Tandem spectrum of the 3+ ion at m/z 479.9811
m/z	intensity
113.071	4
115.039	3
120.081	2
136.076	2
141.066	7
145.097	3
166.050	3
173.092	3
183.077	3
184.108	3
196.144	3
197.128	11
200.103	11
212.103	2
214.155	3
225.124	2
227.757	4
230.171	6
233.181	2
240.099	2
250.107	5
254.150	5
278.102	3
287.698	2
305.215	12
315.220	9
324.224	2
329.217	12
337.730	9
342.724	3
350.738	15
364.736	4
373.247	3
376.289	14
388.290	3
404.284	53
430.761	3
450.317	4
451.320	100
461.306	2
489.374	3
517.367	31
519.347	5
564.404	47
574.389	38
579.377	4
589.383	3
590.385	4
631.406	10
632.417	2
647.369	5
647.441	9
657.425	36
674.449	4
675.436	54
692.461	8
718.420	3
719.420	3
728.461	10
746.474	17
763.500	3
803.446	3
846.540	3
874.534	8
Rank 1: (+304.21)-VLGTAQLK(+304.21)
ID confidence: high
Modifications: a TMTpro tag on the N-terminus and a TMTpro tag on K8 | Chemical formula: C53[13C]14H118N12[15N]4O17 | Monoisotopic mass: 1436.9212 Da | Mass error: +0.2 ppm | Bonds covered: 7 of 7 | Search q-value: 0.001 | Protein match: Coiled-coil and C2 domain-containing protein 1A (CC2D1A, Q6P1N0) | Taxon: Homo sapiens | Neutral mass: 1436.921 Da | Residues whose order the peaks leave open: none
Assigned peaks:
451.32,y1
564.40,y2
692.46,y3
763.50,y4
404.28,b1
517.37,b2
574.39,b3
675.44,b4
746.47,b5
874.53,b6
674.45,y3-H2O
846.54,y5-H2O
657.43,b4-H2O
728.46,b5-H2O
376.29,a1
489.37,a2
647.44,a4
145.10,int. TA-CO
173.09,int. TA
200.10,int. AQ
305.22,tag ion

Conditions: The sample under study is from Homo sapiens. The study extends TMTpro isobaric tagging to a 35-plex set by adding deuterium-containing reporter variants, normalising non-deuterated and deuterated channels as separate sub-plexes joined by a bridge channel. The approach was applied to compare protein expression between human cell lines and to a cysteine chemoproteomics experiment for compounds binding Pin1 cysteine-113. Sample details: material: cells. The digesting enzyme was trypsin. The peptide ions were fragmented by HCD.